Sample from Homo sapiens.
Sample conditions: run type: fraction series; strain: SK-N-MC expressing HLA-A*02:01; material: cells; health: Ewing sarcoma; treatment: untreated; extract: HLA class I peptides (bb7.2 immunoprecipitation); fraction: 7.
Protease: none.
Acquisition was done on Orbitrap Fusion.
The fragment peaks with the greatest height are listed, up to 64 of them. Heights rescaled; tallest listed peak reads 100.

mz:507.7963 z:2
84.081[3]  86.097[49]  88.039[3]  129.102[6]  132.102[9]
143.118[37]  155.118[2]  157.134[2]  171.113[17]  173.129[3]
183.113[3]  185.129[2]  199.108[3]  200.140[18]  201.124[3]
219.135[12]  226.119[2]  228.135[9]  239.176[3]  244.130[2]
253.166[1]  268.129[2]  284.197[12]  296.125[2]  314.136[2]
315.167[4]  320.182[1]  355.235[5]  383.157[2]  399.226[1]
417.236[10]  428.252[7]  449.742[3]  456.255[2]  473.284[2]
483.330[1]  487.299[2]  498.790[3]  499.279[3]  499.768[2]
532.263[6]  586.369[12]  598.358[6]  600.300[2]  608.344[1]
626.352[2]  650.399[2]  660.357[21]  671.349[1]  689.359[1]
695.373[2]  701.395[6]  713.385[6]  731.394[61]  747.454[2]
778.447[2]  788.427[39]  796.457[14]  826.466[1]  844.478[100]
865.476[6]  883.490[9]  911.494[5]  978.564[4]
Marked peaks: 132.102: y1 +L | 219.135: y2 +S | 320.182: y3 +T | 417.236: y4 +P | 532.263: y5 +D | 660.357: y6 +K | 731.394: y7 +A | 844.478: y8 +I | 171.113: b2 +GI | 284.197: b3 +I | 355.235: b4 +A | 483.330: b5 +K | 598.358: b6 +D | 796.457: b8 +PT | 883.490: b9 +S | 201.124: y2-H2O | 399.226: y4-H2O | 713.385: y7-H2O | 826.466: y8-H2O | 778.447: b8-H2O | 865.476: b9-H2O | 143.118: a2 | 498.790: prec-H2O++ | 499.279: prec-NH3++ | 157.134: internal IA-CO | 185.129: internal IA | 199.108: internal PT | 200.140: internal AK | 244.130: internal KD | 296.125: internal DPT-H2O | 314.136: internal DPT | 428.252: internal IAKD | 84.081: immonium K-NH3 | 86.097: immonium L/I | 88.039: immonium D
Peptide: GIIAKDPTSL - near certain, 99%
Formula: C45H79N11O15
Calculated mass: 1013.5757 Da
Precursor error: +2.3 ppm
Matched intensity: 77%
Neutral mass: 1013.578 Da
Probably co-isolated: NLSDLRAQV (2+), giving 228.135: b2 | 315.167: b3 | 473.284: y4 | 586.369: y5 | 701.395: y6 | 788.427: y7